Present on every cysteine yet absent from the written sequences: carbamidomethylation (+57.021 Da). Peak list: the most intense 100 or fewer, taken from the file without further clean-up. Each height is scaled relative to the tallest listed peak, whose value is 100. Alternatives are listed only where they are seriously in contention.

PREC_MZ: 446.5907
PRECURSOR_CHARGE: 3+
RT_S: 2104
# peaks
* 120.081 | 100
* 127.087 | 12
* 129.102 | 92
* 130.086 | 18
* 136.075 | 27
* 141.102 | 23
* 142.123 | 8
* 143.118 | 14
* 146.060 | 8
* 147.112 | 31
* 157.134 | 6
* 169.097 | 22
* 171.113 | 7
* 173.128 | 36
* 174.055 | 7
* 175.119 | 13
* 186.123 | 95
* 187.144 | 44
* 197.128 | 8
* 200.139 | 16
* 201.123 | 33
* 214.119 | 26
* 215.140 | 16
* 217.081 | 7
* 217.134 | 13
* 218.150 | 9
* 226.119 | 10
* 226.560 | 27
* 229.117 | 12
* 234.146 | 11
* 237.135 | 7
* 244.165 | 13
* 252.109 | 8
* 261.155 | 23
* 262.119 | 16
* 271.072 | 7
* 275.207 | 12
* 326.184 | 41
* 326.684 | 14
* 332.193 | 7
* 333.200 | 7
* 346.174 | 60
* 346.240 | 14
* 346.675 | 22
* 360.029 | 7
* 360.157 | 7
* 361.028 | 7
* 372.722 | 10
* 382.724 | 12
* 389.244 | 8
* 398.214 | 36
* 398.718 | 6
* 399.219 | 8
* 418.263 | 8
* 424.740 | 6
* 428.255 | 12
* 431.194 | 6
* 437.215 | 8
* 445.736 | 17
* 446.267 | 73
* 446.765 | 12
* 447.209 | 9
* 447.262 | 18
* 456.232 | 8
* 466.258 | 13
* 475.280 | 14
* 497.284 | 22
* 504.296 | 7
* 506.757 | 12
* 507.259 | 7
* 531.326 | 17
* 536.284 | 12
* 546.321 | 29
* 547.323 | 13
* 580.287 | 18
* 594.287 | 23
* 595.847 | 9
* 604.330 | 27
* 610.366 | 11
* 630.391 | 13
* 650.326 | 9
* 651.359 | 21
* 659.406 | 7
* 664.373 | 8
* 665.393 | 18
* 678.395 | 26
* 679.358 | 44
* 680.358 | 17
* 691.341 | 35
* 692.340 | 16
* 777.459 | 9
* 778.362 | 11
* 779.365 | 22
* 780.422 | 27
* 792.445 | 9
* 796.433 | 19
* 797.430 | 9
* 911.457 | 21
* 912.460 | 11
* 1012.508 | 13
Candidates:
- FFREVIAEAKK | 99%
Chemical formula: C63H100N16O16
Monoisotopic mass: 1336.7503 Da
Error: -0.0 ppm
Explained intensity: 24%
Bonds covered: 8 of 10
Precursor neutral mass: 1336.750 Da
Order taken from the database: F2-E4
Fragment ions: 120.081 (Imm-F) | 129.102 (y1-H2O) | 679.358 (b5) | 147.112 (y1) | 546.321 (y5) | 651.359 (a5) | 580.287 (b4) | 130.086 (y1-NH3) | 680.358 (b5 iso1) | 475.280 (y4) | 346.240 (y3) | 547.323 (y5 iso1) | 275.207 (y2) | 792.445 (b6) | 595.847 (y10²⁺) | 659.406 (y6)
Likely co-fragmented peptide: NVLTDGEIVHNK, charge 3, m/z 446.91; its peaks: 214.119 (b2) | 261.155 (y2) | 398.214 (y3) | 497.284 (y4) | 610.366 (y5) | 796.433 (y7) | 911.457 (y8) | 1012.508 (y9)

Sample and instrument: organism=Fervidobacterium pennivorans DSM 9078. Conditions of this sample: strain: DSM 9078; genome: CP003260. Digestion protease: trypsin. Analysis was carried out on Orbitrap Exploris 480.